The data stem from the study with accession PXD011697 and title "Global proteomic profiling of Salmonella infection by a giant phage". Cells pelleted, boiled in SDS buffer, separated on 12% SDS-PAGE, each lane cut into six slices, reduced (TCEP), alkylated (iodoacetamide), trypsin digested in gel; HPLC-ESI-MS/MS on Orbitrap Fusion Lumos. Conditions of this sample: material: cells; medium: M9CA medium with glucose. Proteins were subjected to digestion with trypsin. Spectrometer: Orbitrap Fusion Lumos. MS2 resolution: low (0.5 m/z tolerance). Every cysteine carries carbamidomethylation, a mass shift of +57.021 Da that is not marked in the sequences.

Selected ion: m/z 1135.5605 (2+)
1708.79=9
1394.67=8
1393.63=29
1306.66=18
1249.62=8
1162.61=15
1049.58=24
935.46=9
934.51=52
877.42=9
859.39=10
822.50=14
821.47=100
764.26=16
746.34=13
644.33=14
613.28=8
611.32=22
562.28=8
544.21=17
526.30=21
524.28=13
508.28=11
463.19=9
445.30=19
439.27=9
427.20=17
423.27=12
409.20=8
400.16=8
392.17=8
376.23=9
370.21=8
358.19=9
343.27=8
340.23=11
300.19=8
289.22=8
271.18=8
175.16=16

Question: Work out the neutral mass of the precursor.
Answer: Multiplying (m/z − 1.00728) by 2 gives a neutral mass of 2269.106 Da.

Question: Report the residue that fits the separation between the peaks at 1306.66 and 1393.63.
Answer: The gap amounts to 86.97; the matching residue is serine (S) at residue mass 87.03.

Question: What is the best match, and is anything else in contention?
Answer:
1. SGGSSSVSDISGSLDLPLSTTFR, 99%

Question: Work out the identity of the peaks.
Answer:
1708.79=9 y_16
1394.67=8 y_13 iso1
1393.63=29 y_13
1306.66=18 y_12
1249.62=8 y_11
1162.61=15 y_10
1049.58=24 y_9
935.46=9 y_8 iso1
934.51=52 y_8
877.42=9 b_10
859.39=10 b_10-H2O
822.50=14 y_7 iso1
821.47=100 y_7
764.26=16 b_9
746.34=13 b_9-H2O
644.33=14 ?
613.28=8 ?
611.32=22 y_5
562.28=8 b_7
544.21=17 b_7-H2O
526.30=21 ?
524.28=13 y_4
508.28=11 ?
463.19=9 b_6
445.30=19 b_6-H2O
439.27=9 ?
427.20=17 ?
423.27=12 y_3
409.20=8 ?
400.16=8 ?
392.17=8 ?
376.23=9 b_5
370.21=8 ?
358.19=9 b_5-H2O
343.27=8 ?
340.23=11 ?
300.19=8 ?
289.22=8 b_4
271.18=8 b_4-H2O
175.16=16 y_1